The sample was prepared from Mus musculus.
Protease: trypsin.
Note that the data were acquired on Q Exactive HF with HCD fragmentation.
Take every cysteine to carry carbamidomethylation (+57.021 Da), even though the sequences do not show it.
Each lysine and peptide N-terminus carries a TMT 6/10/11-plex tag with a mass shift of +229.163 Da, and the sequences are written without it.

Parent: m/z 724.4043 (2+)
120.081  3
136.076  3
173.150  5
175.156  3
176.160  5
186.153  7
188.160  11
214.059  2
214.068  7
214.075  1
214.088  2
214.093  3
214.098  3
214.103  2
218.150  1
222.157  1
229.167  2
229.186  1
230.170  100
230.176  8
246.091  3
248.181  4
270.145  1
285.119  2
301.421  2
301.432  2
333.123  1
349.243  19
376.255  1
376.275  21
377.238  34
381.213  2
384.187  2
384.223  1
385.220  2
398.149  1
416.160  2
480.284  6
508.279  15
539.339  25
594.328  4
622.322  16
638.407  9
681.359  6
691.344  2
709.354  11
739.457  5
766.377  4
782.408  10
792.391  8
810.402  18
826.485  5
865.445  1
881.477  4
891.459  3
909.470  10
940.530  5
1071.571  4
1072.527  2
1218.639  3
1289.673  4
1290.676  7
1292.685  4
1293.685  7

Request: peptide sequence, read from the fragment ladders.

The uncharged mass of the precursor at m/z 724.4043 (2+) is 1446.794 Da.

The y-ion series, read from the C-terminus, with a start of 19.018 (water plus a proton):
y1 376.275: +357.257 = K(+229.16)
y2 539.339: +163.064 = Y
y3 638.407: +99.068 = V
y4 739.457: +101.050 = T
y5 826.485: +87.028 = S
y6 940.530: +114.045 = N
y7 1071.571: +131.041 = M
From the last y ion to the whole peptide (MH+): 376.23 = F with the terminal +229.16

From the N-terminus, the b series, with one proton (1.007) as its origin:
b1 377.238: +376.231 = F with the terminal +229.16
b2 508.279: +131.041 = M
b3 622.322: +114.043 = N
b4 709.354: +87.032 = S
b5 810.402: +101.048 = T
b6 909.470: +99.068 = V
b7 1072.527: +163.057 = Y
MH+ minus water minus the last b ion: 357.26 = K(+229.16)

The spectrum is assigned to FMNSTVYK, calculated mass 1446.795 Da.

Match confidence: 99%
Annotated peaks: {"376.275": "y1", "539.339": "y2", "638.407": "y3", "739.457": "y4", "826.485": "y5", "940.530": "y6", "1071.571": "y7", "377.238": "b1", "508.279": "b2", "622.322": "b3", "709.354": "b4", "810.402": "b5", "909.470": "b6", "1072.527": "b7", "691.344": "b4-H2O", "792.391": "b5-H2O", "891.459": "b6-H2O", "349.243": "a1", "480.284": "a2", "594.328": "a3", "681.359": "a4", "782.408": "a5", "881.477": "a6", "246.091": "int. MN", "333.123": "int. MNS", "120.081": "immonium F", "136.076": "immonium Y", "230.170": "tag ion"}